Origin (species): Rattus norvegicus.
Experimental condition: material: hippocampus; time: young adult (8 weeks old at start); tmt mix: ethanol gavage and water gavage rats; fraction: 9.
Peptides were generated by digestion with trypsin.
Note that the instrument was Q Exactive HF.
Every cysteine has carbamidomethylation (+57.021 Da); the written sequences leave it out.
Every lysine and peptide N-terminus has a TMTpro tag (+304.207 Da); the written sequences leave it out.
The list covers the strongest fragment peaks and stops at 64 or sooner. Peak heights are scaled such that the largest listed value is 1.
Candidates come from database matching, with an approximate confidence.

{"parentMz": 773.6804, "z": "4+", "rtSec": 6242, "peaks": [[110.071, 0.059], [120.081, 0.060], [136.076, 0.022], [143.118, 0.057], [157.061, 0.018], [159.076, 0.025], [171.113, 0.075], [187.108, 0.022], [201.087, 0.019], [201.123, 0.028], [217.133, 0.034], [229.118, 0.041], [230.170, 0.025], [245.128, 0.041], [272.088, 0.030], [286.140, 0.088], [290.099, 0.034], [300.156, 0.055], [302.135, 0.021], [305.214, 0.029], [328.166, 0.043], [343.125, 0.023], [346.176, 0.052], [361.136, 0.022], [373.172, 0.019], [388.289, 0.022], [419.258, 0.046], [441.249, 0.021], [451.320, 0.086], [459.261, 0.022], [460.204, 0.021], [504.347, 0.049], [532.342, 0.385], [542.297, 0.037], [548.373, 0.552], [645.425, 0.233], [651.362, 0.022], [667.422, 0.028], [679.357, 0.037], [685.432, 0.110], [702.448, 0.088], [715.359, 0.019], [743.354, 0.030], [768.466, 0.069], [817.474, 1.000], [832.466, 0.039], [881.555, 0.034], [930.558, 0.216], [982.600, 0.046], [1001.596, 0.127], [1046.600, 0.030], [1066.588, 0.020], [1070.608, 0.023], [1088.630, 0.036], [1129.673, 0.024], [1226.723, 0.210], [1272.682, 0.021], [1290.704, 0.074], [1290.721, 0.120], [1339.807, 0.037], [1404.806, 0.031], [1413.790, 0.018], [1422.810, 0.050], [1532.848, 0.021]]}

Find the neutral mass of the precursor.
3090.692 Da, the result of (m/z minus 1.00728) times 4.

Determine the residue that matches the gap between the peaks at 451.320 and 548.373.
It works out to 97.053, which fits proline (P) (residue mass 97.053).

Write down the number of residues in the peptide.
Its length is 24 residues.

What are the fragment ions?
451.32 (y1 +K), 548.37 (y2 +P), 685.43 (y3 +H), 832.47 (y4 +M[Oxidation]), 1046.60 (y6 +TL), 1290.72 (y8 +PF), 1532.85 (y10 +EL), 419.26 (b2 +GG), 532.34 (b3 +L), 645.43 (b4 +L), 702.45 (b5 +G), 817.47 (b6 +D), 930.56 (b7 +L), 1001.60 (b8 +A), 1088.63 (b9 +S), 1272.68 (b22(2+)), 667.42 (y3-H2O), 768.47 (y4-CH4SO), 881.56 (y5-CH4SO), 982.60 (y6-CH4SO), 1129.67 (y7-CH4SO), 1226.72 (y8-CH4SO), 1339.81 (y9-CH4SO), 1070.61 (b9-H2O), 504.35 (a3), 143.12 (GL-CO internal), 159.08 (AS internal), 171.11 (GL internal), 201.12 (DL-CO internal), 217.13 (PF-CO internal), 229.12 (DL internal), 245.13 (PF internal), 272.09 (SSD-H2O internal), 286.14 (LGD internal), 290.10 (SSD internal), 300.16 (DLA internal), 302.14 (SDV internal), 328.17 (PFT-H2O internal), 346.18 (PFT internal), 361.14 (ASSD internal), 373.17 (SDVA internal), 459.26 (LPFT internal), 743.35 (PFTLM[Oxidation]H internal), 110.07 (immonium H), 120.08 (immonium F), 305.21 (tag ion)

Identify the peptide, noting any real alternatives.
GGLLGDLASSDVAVELPFTLM[Oxidation]HPK
Confidence: 99%
Alternatives: none in contention

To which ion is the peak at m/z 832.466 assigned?
m/z 832.466 = y4; the last 4 residues (MHPK), charge 1+.

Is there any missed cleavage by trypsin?
No site was missed.